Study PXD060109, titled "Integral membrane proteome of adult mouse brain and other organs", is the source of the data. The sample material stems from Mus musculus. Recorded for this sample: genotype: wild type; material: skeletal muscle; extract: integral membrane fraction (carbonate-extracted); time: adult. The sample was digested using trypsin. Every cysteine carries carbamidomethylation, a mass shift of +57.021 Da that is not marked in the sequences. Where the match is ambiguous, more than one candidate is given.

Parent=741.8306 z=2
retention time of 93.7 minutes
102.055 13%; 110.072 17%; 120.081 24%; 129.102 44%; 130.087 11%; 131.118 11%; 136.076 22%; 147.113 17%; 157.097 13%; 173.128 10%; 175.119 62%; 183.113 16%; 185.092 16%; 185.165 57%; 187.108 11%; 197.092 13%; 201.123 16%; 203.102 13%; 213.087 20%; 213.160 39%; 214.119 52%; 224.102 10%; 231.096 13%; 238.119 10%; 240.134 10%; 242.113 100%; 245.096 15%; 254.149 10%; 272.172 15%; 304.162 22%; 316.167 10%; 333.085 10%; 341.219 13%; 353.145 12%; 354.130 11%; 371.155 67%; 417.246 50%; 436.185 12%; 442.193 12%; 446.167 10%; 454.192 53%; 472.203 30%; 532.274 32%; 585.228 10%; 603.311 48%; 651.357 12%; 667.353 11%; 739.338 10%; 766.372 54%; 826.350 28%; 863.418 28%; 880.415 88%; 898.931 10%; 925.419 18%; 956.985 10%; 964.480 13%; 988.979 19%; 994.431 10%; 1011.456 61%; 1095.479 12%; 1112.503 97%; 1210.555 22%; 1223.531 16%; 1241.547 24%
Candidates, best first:
1) [+27.9949]-NVETMNYADIER: good
Modified residues: formylation on the N-terminus | Chemical formula: C61H95N17O24S | Mass error: +0.7 ppm | Matched intensity: 62% | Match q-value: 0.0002 | Protein match: Dihydrolipoyllysine-residue succinyltransferase component of 2-oxoglutarate dehydrogenase complex, mitochondrial (Dlst, Q9D2G2) | Neutral mass: 1481.647 Da | Order not shown by the fragments: N1-V2
Assigned peaks:
- 102.055: Imm-E
- 136.076: Imm-Y
- 175.119: y1
- 203.102: internal ET-CO
- 213.087: internal ET-H2O
- 214.119: a2
- 224.102: b2-H2O
- 231.096: internal ET
- 242.113: b2
- 304.162: y2
- 353.145: b3-H2O
- 354.130: b3-NH3
- 371.155: b3
- 417.246: y3
- 454.192: b4-H2O
- 472.203: b4
- 532.274: y4
- 585.228: b5-H2O
- 603.311: y5
- 766.372: y6
- 880.415: y7
- 994.431: y8-NH3
- 1011.456: y8
- 1095.479: y9-NH3
- 1112.503: y9
- 1223.531: y10-H2O
- 1241.547: y10